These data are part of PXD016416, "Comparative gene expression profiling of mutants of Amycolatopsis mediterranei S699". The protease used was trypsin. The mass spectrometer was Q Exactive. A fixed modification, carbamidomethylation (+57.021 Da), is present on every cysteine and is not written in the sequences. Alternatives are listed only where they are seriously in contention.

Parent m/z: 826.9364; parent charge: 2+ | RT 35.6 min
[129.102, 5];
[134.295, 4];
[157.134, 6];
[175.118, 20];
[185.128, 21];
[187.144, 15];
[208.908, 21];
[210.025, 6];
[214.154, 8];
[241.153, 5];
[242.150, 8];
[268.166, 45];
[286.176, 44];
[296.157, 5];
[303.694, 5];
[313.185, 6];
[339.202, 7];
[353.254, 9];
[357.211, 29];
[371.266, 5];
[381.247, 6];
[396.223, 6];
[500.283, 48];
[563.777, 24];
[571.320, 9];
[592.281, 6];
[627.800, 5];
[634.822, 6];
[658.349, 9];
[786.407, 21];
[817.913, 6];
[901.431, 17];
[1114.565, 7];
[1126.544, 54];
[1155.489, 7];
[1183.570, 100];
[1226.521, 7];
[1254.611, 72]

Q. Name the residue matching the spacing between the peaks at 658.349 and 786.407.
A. Taking the difference yields 128.058, in agreement with glutamine (Q), residue mass 128.059.

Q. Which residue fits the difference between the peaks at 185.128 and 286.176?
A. The gap amounts to 101.048; the matching residue is threonine (T) at residue mass 101.048.

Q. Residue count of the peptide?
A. Residue count: 16.

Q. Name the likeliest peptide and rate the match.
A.
* IATIAGPQDQSAPIDR [99%]

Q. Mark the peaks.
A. y1 = 175.118; y4 = 500.283; y5 = 571.320; y6 = 658.349; y7 = 786.407; y8 = 901.431; y10 = 1126.544; y10^2 = 563.777; y11 = 1183.570; y11^2 = 592.281; y12 = 1254.611; y12^2 = 627.800; b2 = 185.128; b3 = 286.176; b3-H2O = 268.166; b4-H2O = 381.247; a2 = 157.134; precursor-H2O^2 = 817.913; int. IAG = 242.150; int. IAGP = 339.202; int. ATIA = 357.211